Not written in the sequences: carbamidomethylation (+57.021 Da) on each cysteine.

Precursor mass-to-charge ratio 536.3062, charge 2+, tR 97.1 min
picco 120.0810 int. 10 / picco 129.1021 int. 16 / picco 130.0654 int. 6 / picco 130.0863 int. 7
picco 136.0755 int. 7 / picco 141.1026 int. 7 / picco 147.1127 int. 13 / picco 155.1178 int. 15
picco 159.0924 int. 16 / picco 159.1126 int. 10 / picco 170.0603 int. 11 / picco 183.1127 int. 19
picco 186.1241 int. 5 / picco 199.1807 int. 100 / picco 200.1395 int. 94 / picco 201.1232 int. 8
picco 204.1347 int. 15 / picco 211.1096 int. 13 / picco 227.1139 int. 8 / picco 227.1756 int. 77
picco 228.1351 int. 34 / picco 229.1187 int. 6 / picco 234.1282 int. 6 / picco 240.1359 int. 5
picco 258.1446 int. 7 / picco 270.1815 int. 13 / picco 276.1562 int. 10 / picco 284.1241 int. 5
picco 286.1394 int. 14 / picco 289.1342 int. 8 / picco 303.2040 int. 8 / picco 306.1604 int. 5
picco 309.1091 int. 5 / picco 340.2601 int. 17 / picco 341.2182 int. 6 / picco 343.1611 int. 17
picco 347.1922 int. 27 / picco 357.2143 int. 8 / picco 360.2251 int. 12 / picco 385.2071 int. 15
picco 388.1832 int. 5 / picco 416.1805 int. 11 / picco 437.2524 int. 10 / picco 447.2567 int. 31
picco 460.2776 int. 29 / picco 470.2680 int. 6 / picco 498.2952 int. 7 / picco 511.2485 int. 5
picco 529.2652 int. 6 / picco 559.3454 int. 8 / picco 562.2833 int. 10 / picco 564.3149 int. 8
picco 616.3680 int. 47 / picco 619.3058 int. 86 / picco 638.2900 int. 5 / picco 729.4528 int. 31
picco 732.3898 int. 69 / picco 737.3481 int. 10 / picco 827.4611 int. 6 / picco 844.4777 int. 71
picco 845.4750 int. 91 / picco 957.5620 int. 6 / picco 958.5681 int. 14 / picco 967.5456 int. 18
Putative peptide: NLDIGVLAEK
Reliability: 99%
Runners-up: n/a
Elemental formula: C47H82N12O16 | Monoisotopic mass: 1070.5972 Da | Share of listed intensity explained: 38% | Bonds covered: 9 of 9 | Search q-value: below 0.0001 | Organism: Homo sapiens
Peaks accounted for: {"y1-H2O": 129.1021, "y1-NH3": 130.0863, "y1": 147.1127, "a2": 200.1395, "b2-NH3": 211.1096, "b2": 228.1351, "y2-H2O": 258.1446, "IGV internal": 270.1815, "y2": 276.1562, "DIG internal": 286.1394, "GVLA internal": 341.2182, "b3": 343.1611, "y3": 347.1922, "DIGV internal": 385.2071, "y4": 460.2776, "y5": 559.3454, "y6": 616.3680, "y7": 729.4528, "y8": 844.4777, "y9": 957.5620}

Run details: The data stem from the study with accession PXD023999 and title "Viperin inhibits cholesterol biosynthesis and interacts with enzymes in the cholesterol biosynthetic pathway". Sample organism: Homo sapiens. Sample conditions: strain: HEK293T; material: cells; genotype: 3x-FLAG-viperin overexpression; treatment: anti-FLAG pull-down; extract: anti-FLAG immunoprecipitation. Proteins were subjected to digestion with trypsin. Tandem mass spectra were obtained on Orbitrap Fusion by means of HCD fragmentation.